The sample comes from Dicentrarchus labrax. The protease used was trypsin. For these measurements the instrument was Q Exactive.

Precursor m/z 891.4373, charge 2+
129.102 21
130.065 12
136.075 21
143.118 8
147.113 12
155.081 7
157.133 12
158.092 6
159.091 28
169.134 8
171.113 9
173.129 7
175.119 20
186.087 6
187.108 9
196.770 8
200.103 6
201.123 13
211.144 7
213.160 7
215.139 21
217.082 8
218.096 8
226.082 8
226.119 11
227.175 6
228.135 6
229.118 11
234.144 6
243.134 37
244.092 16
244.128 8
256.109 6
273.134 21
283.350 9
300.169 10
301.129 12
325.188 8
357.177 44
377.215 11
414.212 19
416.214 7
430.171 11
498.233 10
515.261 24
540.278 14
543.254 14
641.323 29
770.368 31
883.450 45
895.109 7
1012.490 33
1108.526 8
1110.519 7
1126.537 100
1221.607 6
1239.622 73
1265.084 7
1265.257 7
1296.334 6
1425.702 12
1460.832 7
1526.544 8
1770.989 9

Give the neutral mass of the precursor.
(m/z − 1.00728) × 2 = 1780.860 Da.

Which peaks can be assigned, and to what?
175.119 -> y1; 377.215 -> y3; 540.278 -> y4; 641.323 -> y5; 883.450 -> y7; 1126.537 -> y9; 1239.622 -> y10; 1425.702 -> y11; 243.134 -> b2; 357.177 -> b3; 543.254 -> b4; 158.092 -> y1-NH3; 498.233 -> y8-NH3^2; 1108.526 -> y9-H2O; 1221.607 -> y10-H2O; 215.139 -> a2; 515.261 -> a4; 226.082 -> EN-H2O internal; 228.135 -> LN internal; 244.092 -> EN internal; 273.134 -> NW-CO internal; 300.169 -> WL internal; 301.129 -> NW internal; 414.212 -> NWL internal; 430.171 -> ENW internal; 136.075 -> immonium Y; 159.091 -> immonium W

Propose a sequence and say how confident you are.
LENWLNELETYTTR
Probability: 99%